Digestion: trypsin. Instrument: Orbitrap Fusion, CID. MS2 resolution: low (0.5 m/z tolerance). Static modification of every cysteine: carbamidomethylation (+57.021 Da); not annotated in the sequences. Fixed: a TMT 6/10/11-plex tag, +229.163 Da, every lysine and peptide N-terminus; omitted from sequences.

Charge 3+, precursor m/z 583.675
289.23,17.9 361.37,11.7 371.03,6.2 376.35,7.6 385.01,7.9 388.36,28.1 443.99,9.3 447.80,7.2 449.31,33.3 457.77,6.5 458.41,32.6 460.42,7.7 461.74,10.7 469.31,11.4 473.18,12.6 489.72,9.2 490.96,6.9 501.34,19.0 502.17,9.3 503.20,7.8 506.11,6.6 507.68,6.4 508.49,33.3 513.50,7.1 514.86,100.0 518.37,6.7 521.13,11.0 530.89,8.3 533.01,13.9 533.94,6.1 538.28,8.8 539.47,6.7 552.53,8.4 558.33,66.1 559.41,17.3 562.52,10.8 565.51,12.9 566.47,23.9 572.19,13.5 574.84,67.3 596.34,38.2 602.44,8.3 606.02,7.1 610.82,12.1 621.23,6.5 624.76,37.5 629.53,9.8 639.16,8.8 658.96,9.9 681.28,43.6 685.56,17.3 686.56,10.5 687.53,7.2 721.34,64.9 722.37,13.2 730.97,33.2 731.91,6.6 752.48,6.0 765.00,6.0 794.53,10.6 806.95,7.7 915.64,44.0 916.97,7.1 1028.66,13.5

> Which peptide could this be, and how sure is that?
QTILTEIYGIVNR
Chance of being right: 0.99

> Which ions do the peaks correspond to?
mz,ion
289.23,y2
361.37,y6^2+
388.36,y3
449.31,b6-18^2+
458.41,b6^2+
501.34,y4
514.86,b7^2+
533.01,y9^2+
558.33,y5
559.41,y5 iso1
596.34,b8^2+
624.76,b9^2+
681.28,b10^2+
685.56,b4
721.34,y6
722.37,y6 iso1
730.97,b11^2+
915.64,b6
1028.66,b7

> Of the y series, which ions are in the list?
y2, y3, y4, y5, y6 and y9.